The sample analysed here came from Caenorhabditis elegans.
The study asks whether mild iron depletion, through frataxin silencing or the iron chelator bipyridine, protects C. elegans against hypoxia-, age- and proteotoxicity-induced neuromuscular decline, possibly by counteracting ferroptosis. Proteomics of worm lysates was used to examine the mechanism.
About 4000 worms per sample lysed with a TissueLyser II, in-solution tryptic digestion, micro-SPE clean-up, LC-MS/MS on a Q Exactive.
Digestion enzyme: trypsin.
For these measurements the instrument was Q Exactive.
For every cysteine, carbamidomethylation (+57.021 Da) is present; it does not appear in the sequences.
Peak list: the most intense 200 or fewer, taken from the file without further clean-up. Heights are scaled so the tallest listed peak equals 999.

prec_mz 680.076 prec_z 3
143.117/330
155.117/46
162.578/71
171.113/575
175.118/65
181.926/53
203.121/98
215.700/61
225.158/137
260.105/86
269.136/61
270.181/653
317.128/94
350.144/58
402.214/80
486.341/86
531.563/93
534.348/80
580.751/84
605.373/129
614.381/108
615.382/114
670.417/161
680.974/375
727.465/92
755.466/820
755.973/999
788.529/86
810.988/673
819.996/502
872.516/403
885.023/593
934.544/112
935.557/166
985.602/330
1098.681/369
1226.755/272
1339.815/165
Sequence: GLVMQGLLQLLEKEVVLR
Reliability: confident, 99%
Elemental formula: C92H164N24O25S
Cleavages seen: 11 of 17
Neutral mass: 2037.206 Da
Stretches of unproven order: G1-L2, M4-Q5, G6-L7, E12-K13, V15-L17
Annotated peaks: y13++ M+1 (755.97), y13++ (755.47), y14-NH3++ (810.99), b3 (270.18), y15++ (885.02), b2 (171.11), y7 (872.52), y9 (1098.68), y8 (985.60), a2 (143.12), y10 (1226.76), y11 (1339.82), y11++ (670.42), y10-NH3++ (605.37), y5 (615.38), y16++ (934.54), internal-MQG (317.13), internal-MQ (260.11), y4 (486.34), y1 (175.12)